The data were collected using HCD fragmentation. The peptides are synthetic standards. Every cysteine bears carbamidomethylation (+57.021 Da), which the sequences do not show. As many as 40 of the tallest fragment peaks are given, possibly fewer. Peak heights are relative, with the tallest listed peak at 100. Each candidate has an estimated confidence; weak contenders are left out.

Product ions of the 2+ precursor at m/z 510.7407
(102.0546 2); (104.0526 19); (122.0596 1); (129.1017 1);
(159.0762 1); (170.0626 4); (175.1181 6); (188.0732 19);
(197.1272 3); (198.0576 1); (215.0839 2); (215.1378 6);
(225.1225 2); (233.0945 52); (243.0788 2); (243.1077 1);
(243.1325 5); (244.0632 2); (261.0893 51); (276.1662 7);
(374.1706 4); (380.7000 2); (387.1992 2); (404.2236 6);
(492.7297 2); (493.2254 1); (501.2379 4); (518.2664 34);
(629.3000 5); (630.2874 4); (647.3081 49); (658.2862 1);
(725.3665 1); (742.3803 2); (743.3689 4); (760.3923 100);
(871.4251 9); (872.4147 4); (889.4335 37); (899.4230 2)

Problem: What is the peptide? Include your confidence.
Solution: {"MELENQTR": "very strong, 99%"}

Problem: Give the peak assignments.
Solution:
102.0546 immonium E
104.0526 immonium M
175.1181 y1+
215.1378 EL-CO internal
225.1225 EL-H2O internal
233.0945 a2+
243.0788 b2-H2O+
243.1077 NQ internal
243.1325 EL internal
261.0893 b2+
276.1662 y2+
374.1706 b3+
380.7000 y6++
387.1992 y3-NH3+
404.2236 y3+
501.2379 y4-NH3+
518.2664 y4+
629.3000 y5-H2O+
630.2874 y5-NH3+
647.3081 y5+
742.3803 y6-H2O+
743.3689 y6-NH3+
760.3923 y6+
871.4251 y7-H2O+
872.4147 y7-NH3+
889.4335 y7+

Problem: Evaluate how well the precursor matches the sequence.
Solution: Using the theoretical m/z of 510.7426, one obtains an error of -3.7 ppm.

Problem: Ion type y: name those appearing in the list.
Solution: y1, y2, y3, y4, y5, y6 and y7.

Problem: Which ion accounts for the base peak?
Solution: What appears at m/z 760.3923 is y6+, namely the last 6 residues (LENQTR), charge 1+.